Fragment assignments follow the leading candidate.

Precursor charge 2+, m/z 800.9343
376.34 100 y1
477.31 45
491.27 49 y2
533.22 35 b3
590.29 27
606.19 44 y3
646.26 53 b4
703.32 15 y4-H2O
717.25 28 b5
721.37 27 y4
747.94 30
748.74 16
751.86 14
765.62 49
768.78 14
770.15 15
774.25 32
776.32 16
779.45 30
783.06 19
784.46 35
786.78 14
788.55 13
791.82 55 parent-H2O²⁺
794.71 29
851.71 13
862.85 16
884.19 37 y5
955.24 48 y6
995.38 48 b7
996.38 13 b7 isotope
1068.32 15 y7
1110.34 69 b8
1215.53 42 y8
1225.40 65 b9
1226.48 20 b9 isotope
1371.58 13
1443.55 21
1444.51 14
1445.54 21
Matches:
1. (+229.16)-GVFIAYDDDK(+229.16) | secure, 99%
PTMs: a TMT 6/10/11-plex tag on the N-terminus and a TMT 6/10/11-plex tag on K10; Formula: C68[13C]8H115N13[15N]2O22; Monoisotopic mass: 1599.8550 Da; Share of listed intensity explained: 61%; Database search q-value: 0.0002; Source protein: WD repeat-containing protein 19 (Wdr19, Q3UGF1); Position in protein: 571-580; Neutral mass: 1599.854 Da; Order not shown by the fragments: G1-V2

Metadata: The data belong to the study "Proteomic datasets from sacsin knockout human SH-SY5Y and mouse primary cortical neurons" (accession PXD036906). Sample from Mus musculus. Protease: trypsin. Fragmentation by CID. Fragment tolerance: 0.5 m/z.